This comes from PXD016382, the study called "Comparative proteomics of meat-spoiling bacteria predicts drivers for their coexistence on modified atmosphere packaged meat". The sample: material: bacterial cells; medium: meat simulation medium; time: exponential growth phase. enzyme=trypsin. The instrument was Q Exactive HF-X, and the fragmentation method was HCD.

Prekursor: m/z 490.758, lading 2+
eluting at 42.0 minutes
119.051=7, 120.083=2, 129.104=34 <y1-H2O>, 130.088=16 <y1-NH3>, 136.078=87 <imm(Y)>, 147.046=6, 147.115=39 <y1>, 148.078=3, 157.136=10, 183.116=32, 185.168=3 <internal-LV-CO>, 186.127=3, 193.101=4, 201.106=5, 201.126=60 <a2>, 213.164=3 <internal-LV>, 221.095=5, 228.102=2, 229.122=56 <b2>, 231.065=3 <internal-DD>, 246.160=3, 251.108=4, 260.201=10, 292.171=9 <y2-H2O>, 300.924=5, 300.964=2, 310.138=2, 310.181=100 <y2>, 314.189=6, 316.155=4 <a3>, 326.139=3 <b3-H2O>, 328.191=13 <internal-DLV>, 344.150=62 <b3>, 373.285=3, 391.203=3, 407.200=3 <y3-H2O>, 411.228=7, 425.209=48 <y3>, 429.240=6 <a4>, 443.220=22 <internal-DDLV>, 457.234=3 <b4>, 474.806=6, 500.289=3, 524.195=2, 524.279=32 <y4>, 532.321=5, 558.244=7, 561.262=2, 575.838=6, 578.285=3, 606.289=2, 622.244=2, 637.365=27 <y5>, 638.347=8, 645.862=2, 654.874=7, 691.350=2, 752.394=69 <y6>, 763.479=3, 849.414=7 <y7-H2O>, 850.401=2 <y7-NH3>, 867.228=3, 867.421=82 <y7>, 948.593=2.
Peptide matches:
  LDDLVDYK - 0.99
Chemical formula: C44H69N9O16
Theoretical neutral mass: 979.4862 Da
Intensity explained: 81%
Backbone bonds with an ion: 7 of 7
Precursor neutral mass: 979.501 Da